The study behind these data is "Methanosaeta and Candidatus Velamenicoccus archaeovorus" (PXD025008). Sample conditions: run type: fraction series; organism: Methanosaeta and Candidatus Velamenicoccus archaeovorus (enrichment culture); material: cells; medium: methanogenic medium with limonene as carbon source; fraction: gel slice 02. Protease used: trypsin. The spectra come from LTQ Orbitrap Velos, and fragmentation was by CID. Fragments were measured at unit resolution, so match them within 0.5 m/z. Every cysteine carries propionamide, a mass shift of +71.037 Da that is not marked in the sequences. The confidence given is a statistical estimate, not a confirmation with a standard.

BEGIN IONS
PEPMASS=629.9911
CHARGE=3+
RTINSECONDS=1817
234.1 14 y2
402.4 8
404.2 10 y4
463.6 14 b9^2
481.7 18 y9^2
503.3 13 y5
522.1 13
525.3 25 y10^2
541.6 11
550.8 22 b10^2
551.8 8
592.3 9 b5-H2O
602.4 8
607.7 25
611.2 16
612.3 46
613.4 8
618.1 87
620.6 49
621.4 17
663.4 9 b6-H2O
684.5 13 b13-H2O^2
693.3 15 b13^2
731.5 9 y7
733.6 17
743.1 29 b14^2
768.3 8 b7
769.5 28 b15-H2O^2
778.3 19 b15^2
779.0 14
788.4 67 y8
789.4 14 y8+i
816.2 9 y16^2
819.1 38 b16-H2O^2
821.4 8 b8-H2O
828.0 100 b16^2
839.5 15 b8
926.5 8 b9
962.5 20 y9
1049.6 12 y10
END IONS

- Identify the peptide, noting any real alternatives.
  {"EQRPVASASCGDIVAVSK": "99%"}

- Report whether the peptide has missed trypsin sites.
  It has none.

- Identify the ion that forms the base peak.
  The peak at m/z 828.0 belongs to b16^2, i.e. the first 16 residues (EQRPVASASCGDIVAV), charge 2+.

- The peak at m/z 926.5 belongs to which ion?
  The ion observed at m/z 926.5 is b9. It represents the first 9 residues (EQRPVASAS), charge 1+.

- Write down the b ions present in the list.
  b7, b8, b9, b10, b13, b14, b15 and b16.